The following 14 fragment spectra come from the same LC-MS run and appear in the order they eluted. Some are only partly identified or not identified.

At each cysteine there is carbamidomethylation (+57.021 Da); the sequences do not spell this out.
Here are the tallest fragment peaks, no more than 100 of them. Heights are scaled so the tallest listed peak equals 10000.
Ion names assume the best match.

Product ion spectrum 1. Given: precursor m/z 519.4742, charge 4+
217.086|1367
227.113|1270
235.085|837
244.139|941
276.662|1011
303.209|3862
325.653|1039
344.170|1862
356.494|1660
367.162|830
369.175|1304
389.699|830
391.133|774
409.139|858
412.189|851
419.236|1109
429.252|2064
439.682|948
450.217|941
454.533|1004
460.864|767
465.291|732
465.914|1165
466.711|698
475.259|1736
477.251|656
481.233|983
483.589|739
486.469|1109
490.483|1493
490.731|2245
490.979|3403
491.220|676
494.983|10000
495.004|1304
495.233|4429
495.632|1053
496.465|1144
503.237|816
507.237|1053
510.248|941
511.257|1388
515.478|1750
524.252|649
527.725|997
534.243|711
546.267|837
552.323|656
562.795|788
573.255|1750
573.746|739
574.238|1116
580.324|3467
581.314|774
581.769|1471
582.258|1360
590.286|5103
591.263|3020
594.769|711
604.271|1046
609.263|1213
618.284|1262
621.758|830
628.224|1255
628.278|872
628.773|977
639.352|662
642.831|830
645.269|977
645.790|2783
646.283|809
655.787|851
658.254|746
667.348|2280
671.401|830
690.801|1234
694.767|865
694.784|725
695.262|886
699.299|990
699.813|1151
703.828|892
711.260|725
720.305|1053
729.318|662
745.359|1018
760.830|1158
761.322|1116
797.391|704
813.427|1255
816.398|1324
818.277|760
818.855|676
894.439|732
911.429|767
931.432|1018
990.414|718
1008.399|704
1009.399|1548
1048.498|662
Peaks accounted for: 303.209 y2, 475.259 y4, 590.286 y5, 344.170 y6++, 534.243 y10++, 356.494 y10+++, 591.263 y11++, 655.787 y12++, 699.299 y13++, 244.139 b2, 1008.399 b9, 694.784 b13++, 573.255 y5-NH3, 797.391 y8-H2O, 582.258 y11-H2O++, 690.801 y13-NH3++, 818.855 y16-H3PO4++, 227.113 b2-NH3, 580.324 b6-H3PO4, 667.348 b7-H3PO4, 990.414 b9-H2O, 524.252 b10-H3PO4++, 581.769 b11-H3PO4++, 621.758 b11-H2O++, 645.790 b13-H3PO4++, 494.983 precursor-H3PO4++++, 495.233 precursor-H3PO4++++ 13C
Call: SRPAS(+79.97)VSENHDAGPDGDKR
Certainty: fairly high, 90%
Protein match: Band 4.1-like protein 1 (EPB41L1, Q9H4G0); Observed mass: 2073.868 Da

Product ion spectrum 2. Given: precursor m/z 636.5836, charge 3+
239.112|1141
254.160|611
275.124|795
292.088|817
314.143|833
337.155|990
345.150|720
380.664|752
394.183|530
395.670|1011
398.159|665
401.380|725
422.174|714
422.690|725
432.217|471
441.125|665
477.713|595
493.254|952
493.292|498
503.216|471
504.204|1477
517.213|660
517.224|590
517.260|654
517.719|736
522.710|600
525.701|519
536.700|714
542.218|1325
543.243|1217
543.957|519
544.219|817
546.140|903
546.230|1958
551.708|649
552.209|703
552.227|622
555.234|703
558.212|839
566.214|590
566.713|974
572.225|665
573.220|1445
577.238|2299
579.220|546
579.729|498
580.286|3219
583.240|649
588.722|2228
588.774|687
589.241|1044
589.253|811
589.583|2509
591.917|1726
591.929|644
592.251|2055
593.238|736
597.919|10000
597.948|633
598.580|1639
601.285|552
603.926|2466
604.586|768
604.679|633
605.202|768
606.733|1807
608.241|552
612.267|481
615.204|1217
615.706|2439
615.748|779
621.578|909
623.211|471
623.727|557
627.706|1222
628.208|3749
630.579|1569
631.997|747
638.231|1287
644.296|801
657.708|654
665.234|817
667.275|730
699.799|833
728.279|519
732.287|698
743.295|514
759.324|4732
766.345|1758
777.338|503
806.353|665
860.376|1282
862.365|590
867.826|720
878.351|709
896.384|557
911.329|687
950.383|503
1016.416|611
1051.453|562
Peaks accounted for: 394.183 y3, 493.254 y4, 580.286 y5, 766.345 y7, 543.243 b4, 644.296 b5, 759.324 b6, 860.376 b7, 275.124 y2-H2O, 950.383 y9-H3PO4, 1051.453 y10-H3PO4, 566.214 y10-H2O++, 623.727 y11-H2O++, 398.159 b3-NH3, 314.143 b5-NH3++, 422.174 b7-NH3++, 522.710 b9-H3PO4++, 615.748 b11-H3PO4++, 867.826 b15-H2O++, 603.926 precursor-H3PO4+++, 630.579 precursor-H2O+++
Call: REEQTDTS(+79.97)DGESVTHH
Certainty: fairly high, 95%
Protein match: Guanine nucleotide-binding protein-like 1 (GNL1, P36915); Observed mass: 1906.729 Da

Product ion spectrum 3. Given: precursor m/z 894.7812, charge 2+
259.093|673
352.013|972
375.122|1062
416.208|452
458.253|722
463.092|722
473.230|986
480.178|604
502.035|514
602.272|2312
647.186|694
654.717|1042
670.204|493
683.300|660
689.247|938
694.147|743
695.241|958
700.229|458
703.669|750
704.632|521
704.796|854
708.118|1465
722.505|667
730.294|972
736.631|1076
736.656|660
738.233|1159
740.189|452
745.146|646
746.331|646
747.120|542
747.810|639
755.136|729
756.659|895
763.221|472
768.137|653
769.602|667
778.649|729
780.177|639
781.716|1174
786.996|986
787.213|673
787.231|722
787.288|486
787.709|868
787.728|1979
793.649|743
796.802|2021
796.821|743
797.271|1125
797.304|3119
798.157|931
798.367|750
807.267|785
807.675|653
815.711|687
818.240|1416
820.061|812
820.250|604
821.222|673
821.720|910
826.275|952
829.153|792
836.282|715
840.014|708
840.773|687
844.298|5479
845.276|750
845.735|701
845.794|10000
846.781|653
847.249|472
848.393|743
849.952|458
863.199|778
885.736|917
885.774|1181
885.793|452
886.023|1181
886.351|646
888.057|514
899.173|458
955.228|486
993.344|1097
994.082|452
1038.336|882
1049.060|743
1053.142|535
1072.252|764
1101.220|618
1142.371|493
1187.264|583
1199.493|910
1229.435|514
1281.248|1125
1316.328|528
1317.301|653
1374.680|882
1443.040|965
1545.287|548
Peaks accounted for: 416.208 y4, 473.230 y5, 602.272 y6, 1142.371 y10, 787.213 y13++, 480.178 b4, 647.186 b5, 1072.252 b8, 1187.264 b9, 1316.328 b10, 821.720 b14++, 738.233 y13-H3PO4++, 845.794 precursor-H3PO4++, 885.774 precursor-H2O++, 787.709 y13++ 13C
Call: SKPS(+79.97)S(+79.97)S(+79.97)EEDEGPGDK
Certainty: low, 60%
Alternatives: S(+79.97)KPSS(+79.97)S(+79.97)EEDEGPGDK [very low, 5%]
Positional isomers that this scan does not fully resolve.
Observed mass: 1787.548 Da

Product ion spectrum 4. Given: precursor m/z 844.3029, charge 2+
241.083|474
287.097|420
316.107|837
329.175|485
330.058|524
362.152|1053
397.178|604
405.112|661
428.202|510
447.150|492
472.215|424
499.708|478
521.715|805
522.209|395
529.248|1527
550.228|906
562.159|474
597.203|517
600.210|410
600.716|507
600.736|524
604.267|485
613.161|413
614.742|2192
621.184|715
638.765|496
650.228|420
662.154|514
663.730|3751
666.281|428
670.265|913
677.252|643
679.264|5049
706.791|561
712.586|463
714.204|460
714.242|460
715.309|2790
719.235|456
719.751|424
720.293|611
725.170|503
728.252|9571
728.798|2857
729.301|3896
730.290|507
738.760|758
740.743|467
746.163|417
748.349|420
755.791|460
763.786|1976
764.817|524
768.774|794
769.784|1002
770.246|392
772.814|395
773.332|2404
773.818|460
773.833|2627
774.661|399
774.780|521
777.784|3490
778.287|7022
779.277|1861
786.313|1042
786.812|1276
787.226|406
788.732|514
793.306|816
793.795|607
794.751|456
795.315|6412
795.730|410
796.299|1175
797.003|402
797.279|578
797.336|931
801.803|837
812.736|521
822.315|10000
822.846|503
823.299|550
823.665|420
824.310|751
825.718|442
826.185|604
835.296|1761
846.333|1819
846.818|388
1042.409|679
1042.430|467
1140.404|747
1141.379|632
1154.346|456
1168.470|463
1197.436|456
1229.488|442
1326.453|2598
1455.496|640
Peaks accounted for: 362.152 y3, 677.252 y6, 529.248 b7, 715.309 b9, 1140.404 b12, 1326.453 b14, 663.730 b14++, 1455.496 b15, 728.252 b15++, 777.784 b16++, 1042.409 b12-H3PO4, 521.715 b12-H3PO4++, 550.228 b13-H3PO4++, 614.742 b14-H3PO4++, 679.264 b15-H3PO4++, 728.798 b16-H3PO4++, 768.774 b16-H2O++, 795.315 precursor-H3PO4++, 835.296 precursor-H2O++, 729.301 b16-H3PO4++ 13C
Call: RGGGSGGGEES(+79.97)EGEEVD
Certainty: high, 99%
Protein match: Transcriptional regulator protein Pur-beta (PURB, Q96QR8); Observed mass: 1686.591 Da

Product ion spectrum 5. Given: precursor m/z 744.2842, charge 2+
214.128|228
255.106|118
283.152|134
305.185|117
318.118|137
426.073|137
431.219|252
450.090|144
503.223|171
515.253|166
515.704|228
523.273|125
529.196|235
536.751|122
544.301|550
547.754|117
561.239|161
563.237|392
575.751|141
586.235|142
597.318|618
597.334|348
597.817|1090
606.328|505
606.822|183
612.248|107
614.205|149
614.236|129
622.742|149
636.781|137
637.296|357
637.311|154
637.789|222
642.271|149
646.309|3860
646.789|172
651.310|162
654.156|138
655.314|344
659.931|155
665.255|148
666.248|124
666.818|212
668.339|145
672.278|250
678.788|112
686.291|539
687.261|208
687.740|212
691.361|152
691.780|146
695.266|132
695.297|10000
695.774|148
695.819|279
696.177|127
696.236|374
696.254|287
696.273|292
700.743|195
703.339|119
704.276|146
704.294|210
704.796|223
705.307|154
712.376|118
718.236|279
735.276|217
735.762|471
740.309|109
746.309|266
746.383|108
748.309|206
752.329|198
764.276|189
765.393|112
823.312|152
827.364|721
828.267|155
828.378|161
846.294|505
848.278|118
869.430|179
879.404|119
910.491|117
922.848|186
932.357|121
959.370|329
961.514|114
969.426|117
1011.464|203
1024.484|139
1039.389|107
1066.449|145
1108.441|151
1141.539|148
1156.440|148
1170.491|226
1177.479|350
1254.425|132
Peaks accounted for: 305.185 y3, 529.196 y5, 827.364 y8, 666.248 y12++, 214.128 b2, 718.236 b6, 846.294 b7, 959.370 b8, 1254.425 b11, 431.219 y5-H3PO4, 544.301 y6-H3PO4, 752.329 y7-H2O, 283.152 b3-H3PO4, 563.237 b5-H3PO4, 748.309 b7-H3PO4, 828.267 b7-H2O, 1156.440 b11-H3PO4, 695.297 precursor-H3PO4++, 735.276 precursor-H2O++, 735.762 precursor-NH3++
Call: RGS(+79.97)S(+79.97)LGQIS(+79.97)GASK
Certainty: fairly high, 90%
Protein match: Sodium channel protein type 7 subunit alpha (SCN7A, Q01118); Observed mass: 1486.554 Da

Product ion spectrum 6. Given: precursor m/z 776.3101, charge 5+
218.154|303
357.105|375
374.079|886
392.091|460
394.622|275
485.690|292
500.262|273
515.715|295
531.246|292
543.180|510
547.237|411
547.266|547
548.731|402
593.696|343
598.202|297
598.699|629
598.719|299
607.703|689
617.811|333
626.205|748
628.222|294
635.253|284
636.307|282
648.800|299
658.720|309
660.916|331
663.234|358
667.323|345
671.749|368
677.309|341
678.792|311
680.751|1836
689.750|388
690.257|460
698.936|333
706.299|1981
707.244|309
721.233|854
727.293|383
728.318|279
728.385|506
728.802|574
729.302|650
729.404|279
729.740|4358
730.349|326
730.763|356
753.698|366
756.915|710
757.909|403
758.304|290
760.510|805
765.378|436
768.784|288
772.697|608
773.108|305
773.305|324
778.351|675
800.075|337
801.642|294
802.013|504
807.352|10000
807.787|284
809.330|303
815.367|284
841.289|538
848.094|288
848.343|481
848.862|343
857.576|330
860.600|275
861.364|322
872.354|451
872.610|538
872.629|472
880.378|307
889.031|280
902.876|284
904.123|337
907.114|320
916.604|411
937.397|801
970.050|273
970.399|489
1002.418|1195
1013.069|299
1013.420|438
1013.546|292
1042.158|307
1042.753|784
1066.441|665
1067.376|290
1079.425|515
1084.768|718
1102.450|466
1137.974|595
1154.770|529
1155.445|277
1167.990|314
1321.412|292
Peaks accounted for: 218.154 y2, 547.266 y5, 706.299 y12++, 392.091 b3, 626.205 b5, 841.289 b7, 543.180 b9++, 607.703 b10++, 729.740 b12++, 628.222 b16+++, 374.079 b3-H2O, 872.354 b8-H3PO4, 1067.376 b9-H2O, 598.699 b10-H2O++, 663.234 b11-H2O++, 680.751 b12-H3PO4++, 721.233 b12-NH3++, 1102.450 b19-H2O++, 772.697 precursor-NH3^5
Call: HSS(+79.97)PHQSEDEEDPRNGPLEEDGERYDEDEEAAK selected as M+1
Certainty: very low, 30%
Alternatives: HS(+79.97)SPHQSEDEEDPRN(+0.98)GPLEEDGERYDEDEEAAK [very low, 30%]; HS(+79.97)SPHQSEDEEDPRNGPLEEDGERYDEDEEAAK selected as M+1 [very low, 20%]
Protein match: Glycogen [starch] synthase, muscle (GYS1, P13807); Observed mass: 3876.514 Da (M+1 peak)

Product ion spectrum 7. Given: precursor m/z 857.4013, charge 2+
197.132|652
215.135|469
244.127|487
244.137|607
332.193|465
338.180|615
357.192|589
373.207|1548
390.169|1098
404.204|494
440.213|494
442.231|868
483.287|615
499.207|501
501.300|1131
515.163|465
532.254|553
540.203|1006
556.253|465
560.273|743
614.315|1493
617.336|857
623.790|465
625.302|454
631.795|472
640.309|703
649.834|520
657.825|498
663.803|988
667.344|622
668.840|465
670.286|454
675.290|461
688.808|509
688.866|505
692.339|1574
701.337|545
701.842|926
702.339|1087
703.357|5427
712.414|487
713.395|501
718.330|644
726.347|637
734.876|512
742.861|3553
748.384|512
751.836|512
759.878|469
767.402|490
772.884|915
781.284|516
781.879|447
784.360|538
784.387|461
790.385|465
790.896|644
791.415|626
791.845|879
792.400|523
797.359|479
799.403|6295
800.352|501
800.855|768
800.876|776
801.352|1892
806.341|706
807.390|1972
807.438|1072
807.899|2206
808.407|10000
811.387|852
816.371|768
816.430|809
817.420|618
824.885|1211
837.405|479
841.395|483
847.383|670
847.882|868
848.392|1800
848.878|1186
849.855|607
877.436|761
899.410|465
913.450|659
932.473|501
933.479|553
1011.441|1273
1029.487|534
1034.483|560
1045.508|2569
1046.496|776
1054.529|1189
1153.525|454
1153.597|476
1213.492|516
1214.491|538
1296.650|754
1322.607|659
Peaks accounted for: 373.207 y3, 501.300 y4, 703.357 y6, 816.430 y7, 1045.508 y9, 800.855 y14++, 215.135 b2, 1011.441 b9, 1213.492 b11, 483.287 y4-H2O, 799.403 y7-NH3, 614.315 y11-H3PO4++, 657.825 y12-H3PO4++, 701.337 y13-H3PO4++, 791.845 y14-H2O++, 913.450 b9-H3PO4, 808.407 precursor-H3PO4++, 848.392 precursor-H2O++, 848.878 precursor-NH3++, 701.842 y13-H3PO4++ 13C, 702.339 y13-H3PO4++ 13C2, 1214.491 b11 13C
Call: LTSSS(+79.97)LNDISDKPEK
Certainty: medium, 80%
Alternatives: LTSS(+79.97)SLNDISDKPEK [very low, 15%]
Positional isomers that this scan does not fully resolve.
Protein match: Electrogenic sodium bicarbonate cotransporter 1 (SLC4A4, Q9Y6R1); Observed mass: 1712.788 Da

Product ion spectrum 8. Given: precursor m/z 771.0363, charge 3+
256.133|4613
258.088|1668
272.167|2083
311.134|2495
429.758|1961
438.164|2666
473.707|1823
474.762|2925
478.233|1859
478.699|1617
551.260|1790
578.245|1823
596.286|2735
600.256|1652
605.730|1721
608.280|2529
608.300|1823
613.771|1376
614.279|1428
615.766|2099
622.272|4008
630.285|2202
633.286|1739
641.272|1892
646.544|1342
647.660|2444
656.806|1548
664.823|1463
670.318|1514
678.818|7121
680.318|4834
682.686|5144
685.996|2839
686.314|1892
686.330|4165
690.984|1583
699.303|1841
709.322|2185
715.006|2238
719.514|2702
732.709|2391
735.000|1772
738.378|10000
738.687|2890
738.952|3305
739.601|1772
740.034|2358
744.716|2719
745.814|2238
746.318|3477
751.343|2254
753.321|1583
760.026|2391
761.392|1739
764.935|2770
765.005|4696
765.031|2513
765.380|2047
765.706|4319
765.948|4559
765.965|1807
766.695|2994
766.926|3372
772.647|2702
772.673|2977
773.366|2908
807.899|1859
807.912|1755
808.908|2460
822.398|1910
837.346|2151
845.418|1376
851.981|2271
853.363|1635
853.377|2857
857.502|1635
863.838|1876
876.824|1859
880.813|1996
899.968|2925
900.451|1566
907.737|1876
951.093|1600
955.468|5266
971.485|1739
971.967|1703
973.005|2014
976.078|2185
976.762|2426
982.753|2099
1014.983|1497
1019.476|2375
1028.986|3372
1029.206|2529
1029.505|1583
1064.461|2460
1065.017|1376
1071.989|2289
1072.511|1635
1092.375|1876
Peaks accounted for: nothing assigned
Call: unidentified
Observed mass: 2310.087 Da

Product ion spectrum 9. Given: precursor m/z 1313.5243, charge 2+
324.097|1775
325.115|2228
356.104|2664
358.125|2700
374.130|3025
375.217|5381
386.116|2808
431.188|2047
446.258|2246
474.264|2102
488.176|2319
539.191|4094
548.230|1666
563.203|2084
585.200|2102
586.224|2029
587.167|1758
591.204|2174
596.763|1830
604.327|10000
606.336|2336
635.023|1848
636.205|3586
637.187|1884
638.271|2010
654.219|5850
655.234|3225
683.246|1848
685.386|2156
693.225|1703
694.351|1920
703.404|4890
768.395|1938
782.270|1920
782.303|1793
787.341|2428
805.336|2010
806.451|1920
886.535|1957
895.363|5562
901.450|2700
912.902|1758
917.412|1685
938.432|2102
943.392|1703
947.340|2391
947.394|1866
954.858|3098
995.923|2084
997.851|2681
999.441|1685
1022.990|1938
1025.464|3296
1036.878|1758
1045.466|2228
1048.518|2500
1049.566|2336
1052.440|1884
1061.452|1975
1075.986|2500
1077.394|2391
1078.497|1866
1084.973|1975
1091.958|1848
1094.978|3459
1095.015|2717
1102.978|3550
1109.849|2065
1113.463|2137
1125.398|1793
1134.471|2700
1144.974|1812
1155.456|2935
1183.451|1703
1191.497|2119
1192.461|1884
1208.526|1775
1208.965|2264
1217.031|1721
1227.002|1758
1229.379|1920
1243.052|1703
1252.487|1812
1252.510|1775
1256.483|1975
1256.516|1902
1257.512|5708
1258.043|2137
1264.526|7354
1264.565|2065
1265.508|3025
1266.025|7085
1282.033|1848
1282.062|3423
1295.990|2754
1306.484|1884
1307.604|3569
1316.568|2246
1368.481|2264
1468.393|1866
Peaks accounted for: 375.217 y3, 446.258 y4, 604.327 y6, 703.404 y7, 999.441 y9, 1257.512 y11, 324.097 b2, 539.191 b4, 654.219 b5, 782.270 b6, 895.363 b7, 685.386 y7-H2O, 901.450 y9-H3PO4, 1102.978 y20-H3PO4++, 636.205 b5-H2O, 637.187 b5-NH3, 1264.526 precursor-H3PO4++
Call: YCSQDQLTDEEEEDT(+79.97)VSAADLK
Certainty: low, 60%
Alternatives: YCSQDQLT(+79.97)DEEEEDTVSAADLK [very low, 30%]; YCSQDQLTDEEEEDTVS(+79.97)AADLK [very low, 5%]
Positional isomers that this scan does not fully resolve.
Protein match: Oxysterol-binding protein-related protein 1 (OSBPL1A, Q9BXW6); Observed mass: 2625.034 Da

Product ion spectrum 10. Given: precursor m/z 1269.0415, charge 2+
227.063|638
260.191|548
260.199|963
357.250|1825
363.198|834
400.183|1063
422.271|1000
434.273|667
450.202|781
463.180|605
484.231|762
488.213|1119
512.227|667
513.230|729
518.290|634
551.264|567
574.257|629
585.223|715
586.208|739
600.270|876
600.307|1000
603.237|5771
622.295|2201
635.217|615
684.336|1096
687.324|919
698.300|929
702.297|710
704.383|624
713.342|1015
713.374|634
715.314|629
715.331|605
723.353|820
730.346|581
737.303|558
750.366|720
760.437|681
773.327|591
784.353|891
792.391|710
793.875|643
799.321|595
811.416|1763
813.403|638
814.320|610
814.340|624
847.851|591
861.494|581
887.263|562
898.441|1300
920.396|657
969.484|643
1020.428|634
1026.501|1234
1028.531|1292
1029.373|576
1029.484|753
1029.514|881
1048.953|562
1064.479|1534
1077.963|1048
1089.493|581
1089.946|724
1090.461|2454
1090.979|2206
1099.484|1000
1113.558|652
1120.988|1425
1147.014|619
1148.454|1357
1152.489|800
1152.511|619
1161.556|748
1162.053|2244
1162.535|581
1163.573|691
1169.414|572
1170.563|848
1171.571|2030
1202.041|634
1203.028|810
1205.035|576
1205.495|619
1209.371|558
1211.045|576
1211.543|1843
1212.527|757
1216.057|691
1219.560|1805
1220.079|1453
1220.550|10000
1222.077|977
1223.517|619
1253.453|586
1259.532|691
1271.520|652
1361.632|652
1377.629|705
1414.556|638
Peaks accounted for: nothing assigned
Call: unassigned
Observed mass: 2536.068 Da

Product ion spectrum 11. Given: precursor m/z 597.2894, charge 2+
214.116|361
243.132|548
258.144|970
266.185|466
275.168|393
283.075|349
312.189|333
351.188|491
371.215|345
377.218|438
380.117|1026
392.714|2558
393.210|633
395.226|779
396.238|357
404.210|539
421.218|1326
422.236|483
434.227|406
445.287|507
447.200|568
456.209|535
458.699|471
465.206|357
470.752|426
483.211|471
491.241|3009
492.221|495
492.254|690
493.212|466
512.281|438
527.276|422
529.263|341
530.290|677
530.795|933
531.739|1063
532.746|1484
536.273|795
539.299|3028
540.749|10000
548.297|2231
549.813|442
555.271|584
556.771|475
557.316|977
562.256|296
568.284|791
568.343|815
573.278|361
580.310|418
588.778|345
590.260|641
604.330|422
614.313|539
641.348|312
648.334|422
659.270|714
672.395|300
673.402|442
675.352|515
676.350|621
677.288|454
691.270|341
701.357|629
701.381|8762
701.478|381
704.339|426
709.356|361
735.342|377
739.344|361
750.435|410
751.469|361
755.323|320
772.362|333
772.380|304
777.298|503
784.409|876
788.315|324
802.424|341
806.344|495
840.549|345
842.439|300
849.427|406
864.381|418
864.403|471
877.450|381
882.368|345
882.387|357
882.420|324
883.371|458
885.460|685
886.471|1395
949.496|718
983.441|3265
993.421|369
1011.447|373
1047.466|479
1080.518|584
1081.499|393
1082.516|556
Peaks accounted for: 275.168 y2, 404.210 y3, 491.241 y4, 604.330 y5, 701.381 y6, 351.188 y6++, 882.387 y7, 983.441 y8, 492.221 y8++, 540.749 y9++, 312.189 b3, 493.212 b4, 590.260 b5, 1047.466 b9, 258.144 y2-NH3, 784.409 y7-H3PO4, 864.381 y7-H2O, 392.714 y7-H3PO4++, 885.460 y8-H3PO4, 483.211 y8-H2O++, 531.739 y9-H2O++, 395.226 b4-H3PO4, 772.362 b7-H2O, 949.496 b9-H3PO4, 465.206 a4, 562.256 a5, 548.297 precursor-H3PO4++, 588.778 precursor-NH3++, 380.117 internal-PTT(+79.97), 555.271 internal-PISEQ, 677.288 internal-PTT(+79.97)PIS
Call: LPTT(+79.97)PISEQK
Certainty: high, 99%
Protein match: Small ribosomal subunit protein uS3 (RPS3, P23396); Observed mass: 1192.564 Da

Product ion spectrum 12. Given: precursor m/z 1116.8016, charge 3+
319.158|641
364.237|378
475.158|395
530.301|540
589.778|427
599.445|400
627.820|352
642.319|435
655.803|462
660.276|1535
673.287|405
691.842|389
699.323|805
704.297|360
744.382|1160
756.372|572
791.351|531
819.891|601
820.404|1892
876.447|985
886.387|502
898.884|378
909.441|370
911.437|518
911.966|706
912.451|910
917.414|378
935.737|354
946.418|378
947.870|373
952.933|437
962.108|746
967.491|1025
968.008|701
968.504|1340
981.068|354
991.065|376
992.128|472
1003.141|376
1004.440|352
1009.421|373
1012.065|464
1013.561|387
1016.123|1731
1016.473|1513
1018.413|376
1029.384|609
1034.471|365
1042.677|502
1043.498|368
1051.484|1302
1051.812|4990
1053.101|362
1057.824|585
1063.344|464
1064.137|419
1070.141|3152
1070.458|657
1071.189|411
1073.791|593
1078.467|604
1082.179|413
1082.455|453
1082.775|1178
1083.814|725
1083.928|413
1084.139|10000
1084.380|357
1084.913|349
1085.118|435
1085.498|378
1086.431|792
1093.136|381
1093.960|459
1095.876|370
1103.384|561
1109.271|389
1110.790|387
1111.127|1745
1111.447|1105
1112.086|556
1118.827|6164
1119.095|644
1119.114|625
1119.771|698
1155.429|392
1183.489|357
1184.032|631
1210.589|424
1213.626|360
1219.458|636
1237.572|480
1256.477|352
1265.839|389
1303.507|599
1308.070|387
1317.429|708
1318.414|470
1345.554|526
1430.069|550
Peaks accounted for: 319.158 y3, 660.276 y6, 886.387 y8, 1317.429 y11, 364.237 b3, 744.382 b6, 699.323 b13++, 819.891 b15++, 876.447 b16++, 1016.473 b18++, 1219.458 y11-H3PO4, 967.491 b18-H3PO4++, 1084.139 precursor-H3PO4+++, 1110.790 precursor-H2O+++, 1111.127 precursor-NH3+++
Call: LLHQHDGSGSLHDIQLS(+79.97)LPS(+79.97)S(+79.97)PEPEDGDK
Certainty: medium, 70%
Observed mass: 3347.383 Da

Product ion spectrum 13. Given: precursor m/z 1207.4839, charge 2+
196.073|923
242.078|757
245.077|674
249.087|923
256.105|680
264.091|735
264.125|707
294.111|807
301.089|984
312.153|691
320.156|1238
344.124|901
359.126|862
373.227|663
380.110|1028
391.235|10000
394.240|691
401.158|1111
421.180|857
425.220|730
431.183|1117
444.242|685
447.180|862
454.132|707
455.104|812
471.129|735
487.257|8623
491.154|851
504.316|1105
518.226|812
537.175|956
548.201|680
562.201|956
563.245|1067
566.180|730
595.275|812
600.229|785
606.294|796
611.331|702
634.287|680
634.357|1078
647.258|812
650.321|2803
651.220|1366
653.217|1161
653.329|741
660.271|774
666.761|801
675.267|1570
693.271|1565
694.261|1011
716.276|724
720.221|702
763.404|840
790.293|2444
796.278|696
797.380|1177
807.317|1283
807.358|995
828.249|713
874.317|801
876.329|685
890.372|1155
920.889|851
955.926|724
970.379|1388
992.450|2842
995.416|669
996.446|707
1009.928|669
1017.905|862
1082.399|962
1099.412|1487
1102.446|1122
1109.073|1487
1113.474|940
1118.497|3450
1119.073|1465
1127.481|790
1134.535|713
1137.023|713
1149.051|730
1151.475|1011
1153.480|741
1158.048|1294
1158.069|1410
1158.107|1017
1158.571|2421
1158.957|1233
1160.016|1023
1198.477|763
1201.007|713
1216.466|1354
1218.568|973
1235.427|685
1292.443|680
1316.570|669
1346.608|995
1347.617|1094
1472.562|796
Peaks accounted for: 391.235 y3, 504.316 y4, 992.450 y8, 1216.466 y10, 320.156 b3, 693.271 b6, 807.317 b7, 970.379 b8, 1099.412 b9, 1198.477 b10, 1118.497 y10-H3PO4, 600.229 y10-NH3++, 1346.608 y12-H3PO4, 431.183 b4-H2O, 675.267 b6-H2O, 790.293 b7-NH3, 1082.399 b9-NH3, 1347.617 y12-H3PO4 13C
Call: GVYEDENYEVGS(+79.97)DDEEIPFK
Certainty: fairly high, 90%
Protein match: E3 ubiquitin-protein ligase RNF113A (RNF113A, O15541); Observed mass: 2412.953 Da

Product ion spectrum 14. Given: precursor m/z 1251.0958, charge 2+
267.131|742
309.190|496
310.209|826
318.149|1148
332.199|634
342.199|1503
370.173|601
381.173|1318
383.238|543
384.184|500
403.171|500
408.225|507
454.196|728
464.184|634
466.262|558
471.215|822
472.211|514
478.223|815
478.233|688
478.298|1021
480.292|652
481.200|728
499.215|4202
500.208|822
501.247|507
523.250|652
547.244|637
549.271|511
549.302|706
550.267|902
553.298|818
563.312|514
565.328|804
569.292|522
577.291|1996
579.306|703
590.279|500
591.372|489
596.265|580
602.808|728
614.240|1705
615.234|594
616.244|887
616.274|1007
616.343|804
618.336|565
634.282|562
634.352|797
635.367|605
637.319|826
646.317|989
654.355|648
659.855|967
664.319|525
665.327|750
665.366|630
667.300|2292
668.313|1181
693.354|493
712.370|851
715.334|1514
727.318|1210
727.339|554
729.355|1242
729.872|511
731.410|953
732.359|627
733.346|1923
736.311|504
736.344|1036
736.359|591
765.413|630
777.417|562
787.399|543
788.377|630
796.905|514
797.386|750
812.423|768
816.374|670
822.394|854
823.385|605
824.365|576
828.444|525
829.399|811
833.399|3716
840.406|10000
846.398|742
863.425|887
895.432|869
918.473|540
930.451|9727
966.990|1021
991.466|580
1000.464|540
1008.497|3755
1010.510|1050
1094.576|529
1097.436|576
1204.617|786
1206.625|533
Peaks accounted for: 267.131 y2, 736.344 y7, 833.399 y8, 930.451 y9, 1097.436 y10, 342.199 b3, 553.298 b5, 654.355 b6, 840.406 b8, 1008.497 b10, 1204.617 b12, 637.319 b6-NH3, 693.354 b7-H2O, 822.394 b8-H2O, 823.385 b8-NH3, 991.466 b10-NH3, 310.209 internal-PVL, 381.173 internal-PPAD, 478.223 internal-PPPAD, 478.298 internal-PAPVL, 499.215 internal-PNTGE, 565.328 internal-PAPVLS, 577.291 internal-PPPADV, 596.265 internal-PNTGEP
Call: ILDPNTGEPAPVLSS(+79.97)PPPADVSTF
Certainty: medium, 65%
Alternatives: ILDPNTGEPAPVLS(+79.97)SPPPADVSTF [very low, 25%]
Positional isomers that this scan does not fully resolve.
Protein match: Ran GTPase-activating protein 1 (RANGAP1, P46060); Observed mass: 2500.177 Da

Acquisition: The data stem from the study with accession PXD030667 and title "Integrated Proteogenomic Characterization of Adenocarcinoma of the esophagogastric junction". Organism of origin: Homo sapiens. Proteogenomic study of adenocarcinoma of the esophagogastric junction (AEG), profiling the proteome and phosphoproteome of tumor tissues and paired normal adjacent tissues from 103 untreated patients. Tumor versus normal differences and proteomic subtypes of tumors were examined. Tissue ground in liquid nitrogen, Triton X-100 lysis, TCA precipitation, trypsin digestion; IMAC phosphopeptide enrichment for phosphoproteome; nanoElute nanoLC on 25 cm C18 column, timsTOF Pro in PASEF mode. Proteolysis was carried out with trypsin.